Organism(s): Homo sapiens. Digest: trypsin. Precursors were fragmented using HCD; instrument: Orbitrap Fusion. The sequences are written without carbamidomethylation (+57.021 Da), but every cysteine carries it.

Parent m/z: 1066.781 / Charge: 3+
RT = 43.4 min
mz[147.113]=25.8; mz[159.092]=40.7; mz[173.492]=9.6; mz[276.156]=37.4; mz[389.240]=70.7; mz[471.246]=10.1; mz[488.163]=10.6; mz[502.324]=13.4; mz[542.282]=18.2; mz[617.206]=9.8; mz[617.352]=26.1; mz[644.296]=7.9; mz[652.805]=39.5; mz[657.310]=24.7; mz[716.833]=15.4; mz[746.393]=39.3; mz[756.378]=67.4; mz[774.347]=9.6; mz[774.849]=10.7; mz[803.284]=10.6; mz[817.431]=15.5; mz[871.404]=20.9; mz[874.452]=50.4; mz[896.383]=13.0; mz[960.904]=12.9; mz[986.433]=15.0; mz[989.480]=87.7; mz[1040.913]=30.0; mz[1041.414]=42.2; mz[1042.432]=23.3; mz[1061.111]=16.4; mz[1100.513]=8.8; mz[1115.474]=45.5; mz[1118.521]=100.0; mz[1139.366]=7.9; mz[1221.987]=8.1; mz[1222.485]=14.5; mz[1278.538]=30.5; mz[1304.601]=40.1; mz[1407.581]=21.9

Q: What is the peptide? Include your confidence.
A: ILDEADVDDEYEDEDQWEDGAEDILEK (confident)

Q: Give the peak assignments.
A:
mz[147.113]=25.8 y1; mz[159.092]=40.7 imm. W; mz[173.492]=9.6 unknown; mz[276.156]=37.4 y2; mz[389.240]=70.7 y3; mz[471.246]=10.1 b4; mz[488.163]=10.6 internal DEDQ; mz[502.324]=13.4 y4; mz[542.282]=18.2 b5; mz[617.206]=9.8 unknown; mz[617.352]=26.1 y5; mz[644.296]=7.9 y11-NH3++; mz[652.805]=39.5 y11++; mz[657.310]=24.7 b6; mz[716.833]=15.4 y12++; mz[746.393]=39.3 y6; mz[756.378]=67.4 b7; mz[774.347]=9.6 y13++; mz[774.849]=10.7 y13++ M+1; mz[803.284]=10.6 unknown; mz[817.431]=15.5 y7; mz[871.404]=20.9 b8; mz[874.452]=50.4 y8; mz[896.383]=13.0 y15++; mz[960.904]=12.9 y16++; mz[986.433]=15.0 b9; mz[989.480]=87.7 y9; mz[1040.913]=30.0 unknown; mz[1041.414]=42.2 unknown; mz[1042.432]=23.3 y17++; mz[1061.111]=16.4 p-NH3+++; mz[1100.513]=8.8 y10-H2O; mz[1115.474]=45.5 b10; mz[1118.521]=100.0 y10; mz[1139.366]=7.9 unknown; mz[1221.987]=8.1 y20++; mz[1222.485]=14.5 y20++ M+1; mz[1278.538]=30.5 b11; mz[1304.601]=40.1 y11; mz[1407.581]=21.9 b12

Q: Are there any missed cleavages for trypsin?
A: No missed sites.

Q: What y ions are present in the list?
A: y1, y2, y3, y4, y5, y6, y7, y8, y9, y10, y11, y12, y13, y15, y16, y17 and y20.

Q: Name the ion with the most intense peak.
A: mz=1118.521; ion=y10; description=the last 10 residues (EDGAEDILEK), charge 1+